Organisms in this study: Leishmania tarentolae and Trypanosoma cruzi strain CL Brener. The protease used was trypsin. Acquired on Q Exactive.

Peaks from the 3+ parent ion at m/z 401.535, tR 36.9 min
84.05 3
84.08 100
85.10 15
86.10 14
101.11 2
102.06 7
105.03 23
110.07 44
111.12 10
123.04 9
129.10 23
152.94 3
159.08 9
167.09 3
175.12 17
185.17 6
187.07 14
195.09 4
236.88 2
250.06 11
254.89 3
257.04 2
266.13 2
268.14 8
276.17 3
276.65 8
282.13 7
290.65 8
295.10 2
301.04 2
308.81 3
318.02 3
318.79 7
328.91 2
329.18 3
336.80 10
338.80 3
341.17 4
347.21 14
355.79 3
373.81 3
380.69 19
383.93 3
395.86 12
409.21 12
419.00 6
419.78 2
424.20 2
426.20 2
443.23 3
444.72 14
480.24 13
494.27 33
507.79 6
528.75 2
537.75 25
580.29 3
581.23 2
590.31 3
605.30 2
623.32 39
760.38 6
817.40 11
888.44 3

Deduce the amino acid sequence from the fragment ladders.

With m/z 401.535 and charge 3+, the precursor has a neutral mass of 1201.583 Da.

In the y series, reading runs from the C-terminus and begins at water plus a proton (19.018):
y1 175.12: +156.10 = R
y2 276.17: +101.05 = T
y3 347.21: +71.04 = A
y4 494.27: +147.06 = F
y5 623.32: +129.05 = E
y6 760.38: +137.06 = H
y7 817.40: +57.02 = G
y8 888.44: +71.04 = A
From the last y ion to the intact peptide (MH+): 314.15 = maybe Q + W; order not shown

The b series is read from the N-terminus and starts from a proton (1.007):
b? 443.23: +442.22 = a gap (residues unknown)
b? 580.29: +137.06 = H

These steps get as far as {314.15}AGHEFATR, leaving the gaps open.

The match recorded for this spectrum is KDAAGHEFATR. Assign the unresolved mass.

- KDA: calculated 314.159, observed 314.15
Calculated mass 1201.584 Da; observed 1201.583 Da.

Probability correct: 0.99
Peak annotations:
  175.12 y1 +R
  276.17 y2 +T
  347.21 y3 +A
  494.27 y4 +F
  623.32 y5 +E
  760.38 y6 +H
  380.69 y6 2+
  817.40 y7 +G
  888.44 y8 +A
  444.72 y8 2+
  480.24 y9 2+ +A
  537.75 y10 2+ +D
  443.23 b5
  580.29 b6 +H
  290.65 b6 2+
  528.75 y10-H2O 2+
  426.20 b5-NH3
  282.13 b6-NH3 2+
  101.11 a1
  395.86 precursor-NH3 3+
  159.08 int(DA-CO)
  167.09 int(GH-CO)
  187.07 int(DA)
  195.09 int(GH)
  266.13 int(AGH)
  84.05 imm. E-H2O
  84.08 imm. K-NH3
  102.06 imm. E
  110.07 imm. H